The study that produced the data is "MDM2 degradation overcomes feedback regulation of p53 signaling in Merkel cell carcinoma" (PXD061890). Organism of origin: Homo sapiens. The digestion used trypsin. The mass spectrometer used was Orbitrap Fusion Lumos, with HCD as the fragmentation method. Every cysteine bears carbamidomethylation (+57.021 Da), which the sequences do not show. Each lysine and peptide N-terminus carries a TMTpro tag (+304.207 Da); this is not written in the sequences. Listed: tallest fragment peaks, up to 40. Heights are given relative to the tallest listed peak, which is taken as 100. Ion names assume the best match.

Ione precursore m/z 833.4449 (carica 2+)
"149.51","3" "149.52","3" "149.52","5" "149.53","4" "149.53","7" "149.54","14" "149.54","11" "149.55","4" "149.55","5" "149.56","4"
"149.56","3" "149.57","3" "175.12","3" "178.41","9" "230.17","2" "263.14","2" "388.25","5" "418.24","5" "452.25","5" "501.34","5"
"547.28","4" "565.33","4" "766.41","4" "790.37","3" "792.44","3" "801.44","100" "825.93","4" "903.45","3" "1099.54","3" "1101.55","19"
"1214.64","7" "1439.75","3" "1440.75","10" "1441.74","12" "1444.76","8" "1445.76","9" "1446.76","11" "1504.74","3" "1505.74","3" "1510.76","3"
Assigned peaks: 175.12 is y1; 418.24 is y4; 547.28 is y5; 790.37 is y8; 903.45 is y9; 1101.55 is y11; 1214.64 is y12; 452.25 is b1; 565.33 is b2; 501.34 is b2-CH4SO; 801.44 is precursor-CH4SO++
Best candidate: M[Oxidation]LPTLGGEEGVSR (very high)
Modifications: oxidation on M1
Molecular formula: C64[13C]7H121N17[15N]2O24S
Monoisotopic mass: 1664.8728 Da
Error: +1.5 ppm
Share of listed intensity explained: 50%
Precursor neutral mass: 1664.875 Da